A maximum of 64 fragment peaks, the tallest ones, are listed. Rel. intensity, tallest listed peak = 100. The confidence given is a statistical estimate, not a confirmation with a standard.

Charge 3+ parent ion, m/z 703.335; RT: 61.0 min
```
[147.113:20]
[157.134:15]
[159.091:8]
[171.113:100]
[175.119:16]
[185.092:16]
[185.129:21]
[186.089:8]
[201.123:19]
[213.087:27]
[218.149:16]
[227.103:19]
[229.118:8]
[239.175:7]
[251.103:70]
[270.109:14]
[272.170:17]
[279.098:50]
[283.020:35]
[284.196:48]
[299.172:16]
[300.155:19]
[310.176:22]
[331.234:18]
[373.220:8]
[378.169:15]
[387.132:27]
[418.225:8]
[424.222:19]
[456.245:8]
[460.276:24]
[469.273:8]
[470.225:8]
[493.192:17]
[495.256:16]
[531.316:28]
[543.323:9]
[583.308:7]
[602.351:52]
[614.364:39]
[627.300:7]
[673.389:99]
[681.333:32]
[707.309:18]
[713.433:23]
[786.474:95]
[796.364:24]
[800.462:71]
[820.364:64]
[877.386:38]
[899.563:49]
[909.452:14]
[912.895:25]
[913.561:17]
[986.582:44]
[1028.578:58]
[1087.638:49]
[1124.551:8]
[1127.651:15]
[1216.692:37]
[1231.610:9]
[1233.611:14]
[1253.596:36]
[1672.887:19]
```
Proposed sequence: unidentified
Precursor neutral mass: 2106.983 Da

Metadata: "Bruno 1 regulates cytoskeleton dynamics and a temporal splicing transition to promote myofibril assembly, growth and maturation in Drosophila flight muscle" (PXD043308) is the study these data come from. The sample was taken from Drosophila melanogaster. Experimental condition: material: flight muscle. Proteins were cut into peptides with trypsin. Acquisition details: instrument Q Exactive HF, fragmentation HCD.